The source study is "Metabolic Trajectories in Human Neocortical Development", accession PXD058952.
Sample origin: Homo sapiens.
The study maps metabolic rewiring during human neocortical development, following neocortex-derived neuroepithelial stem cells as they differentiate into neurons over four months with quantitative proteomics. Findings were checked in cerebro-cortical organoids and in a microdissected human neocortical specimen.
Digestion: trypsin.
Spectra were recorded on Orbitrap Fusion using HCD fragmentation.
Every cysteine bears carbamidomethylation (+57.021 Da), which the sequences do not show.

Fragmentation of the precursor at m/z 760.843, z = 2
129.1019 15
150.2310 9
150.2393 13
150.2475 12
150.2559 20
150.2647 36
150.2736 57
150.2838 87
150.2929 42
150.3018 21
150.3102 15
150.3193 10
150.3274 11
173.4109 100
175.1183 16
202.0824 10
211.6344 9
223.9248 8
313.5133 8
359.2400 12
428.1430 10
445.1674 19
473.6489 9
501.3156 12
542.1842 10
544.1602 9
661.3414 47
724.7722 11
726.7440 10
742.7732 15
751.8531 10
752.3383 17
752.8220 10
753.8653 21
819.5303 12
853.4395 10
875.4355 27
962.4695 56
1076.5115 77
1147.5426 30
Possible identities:
1) GDSNANSDVCAAALR (confidence 0.99)
Molecular formula: C58H97N21O25S; Organism: Homo sapiens; Measured neutral mass: 1519.671 Da; Order not fixed by the main ion series: G1-N4, D8-V9, A13-L14
Explained peaks:
129.1019 15 unassigned
150.2310 9 unassigned
150.2393 13 unassigned
150.2475 12 unassigned
150.2559 20 unassigned
150.2647 36 unassigned
150.2736 57 unassigned
150.2838 87 unassigned
150.2929 42 unassigned
150.3018 21 unassigned
150.3102 15 unassigned
150.3193 10 unassigned
150.3274 11 unassigned
173.4109 100 unassigned
175.1183 16 y1
202.0824 10 unassigned
211.6344 9 unassigned
223.9248 8 unassigned
313.5133 8 unassigned
359.2400 12 y3
428.1430 10 b5-NH3
445.1674 19 b5
473.6489 9 unassigned
501.3156 12 y5
542.1842 10 b6-NH3
544.1602 9 unassigned
661.3414 47 y6
724.7722 11 unassigned
726.7440 10 unassigned
742.7732 15 unassigned
751.8531 10 unassigned
752.3383 17 unassigned
752.8220 10 unassigned
753.8653 21 unassigned
819.5303 12 unassigned
853.4395 10 unassigned
875.4355 27 y8
962.4695 56 y9
1076.5115 77 y10
1147.5426 30 y11